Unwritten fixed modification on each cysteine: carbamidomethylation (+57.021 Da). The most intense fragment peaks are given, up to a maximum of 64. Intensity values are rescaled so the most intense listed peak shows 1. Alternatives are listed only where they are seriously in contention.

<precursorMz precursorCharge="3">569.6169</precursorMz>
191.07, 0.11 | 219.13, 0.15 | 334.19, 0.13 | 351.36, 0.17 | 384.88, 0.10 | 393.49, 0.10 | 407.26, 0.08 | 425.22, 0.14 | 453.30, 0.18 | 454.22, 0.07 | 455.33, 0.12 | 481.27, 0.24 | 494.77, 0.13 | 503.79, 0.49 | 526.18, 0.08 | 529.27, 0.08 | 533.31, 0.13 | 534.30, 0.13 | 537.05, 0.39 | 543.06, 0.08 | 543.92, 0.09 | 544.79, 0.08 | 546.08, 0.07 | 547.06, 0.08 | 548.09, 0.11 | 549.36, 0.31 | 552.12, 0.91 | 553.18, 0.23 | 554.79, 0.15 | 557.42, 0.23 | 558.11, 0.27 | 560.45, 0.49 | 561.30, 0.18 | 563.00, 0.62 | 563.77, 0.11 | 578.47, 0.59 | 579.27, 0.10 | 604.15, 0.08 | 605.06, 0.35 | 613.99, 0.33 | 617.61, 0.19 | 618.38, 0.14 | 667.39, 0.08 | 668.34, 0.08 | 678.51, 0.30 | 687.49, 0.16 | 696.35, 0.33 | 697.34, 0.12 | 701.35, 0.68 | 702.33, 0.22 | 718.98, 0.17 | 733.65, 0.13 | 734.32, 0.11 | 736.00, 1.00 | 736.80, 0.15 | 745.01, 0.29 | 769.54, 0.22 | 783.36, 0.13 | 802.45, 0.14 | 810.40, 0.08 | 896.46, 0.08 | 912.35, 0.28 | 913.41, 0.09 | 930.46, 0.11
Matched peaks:
191.07 → a2
219.13 → b2
334.19 → b3
351.36 → y6^2
453.30 → b8^2
481.27 → b4
494.77 → b9-H2O^2
503.79 → b9^2
552.12 → b5 or b10^2
578.47 → y10^2
604.15 → y5
613.99 → y11^2
687.49 → y12^2
701.35 → y6
702.33 → y6 iso1
745.01 → y13^2
802.45 → y7
930.46 → y8
Leading candidate: AFDFAPQQTPELSQK
Confidence: 99%
Close rivals: none
Modifications: none
Formula: C77H115N19O25
Precursor error: -1.3 ppm
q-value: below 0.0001
Neutral mass: 1705.829 Da

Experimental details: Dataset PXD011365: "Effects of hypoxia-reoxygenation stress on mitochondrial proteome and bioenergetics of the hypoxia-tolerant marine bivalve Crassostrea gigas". The sample analysed here came from Magallana gigas. Sample details: material: gill mitochondria; extract: phosphoprotein-enriched mitochondrial proteins. Enzyme used for proteolysis: trypsin. The fragment scans are low resolution (about ±0.5 m/z).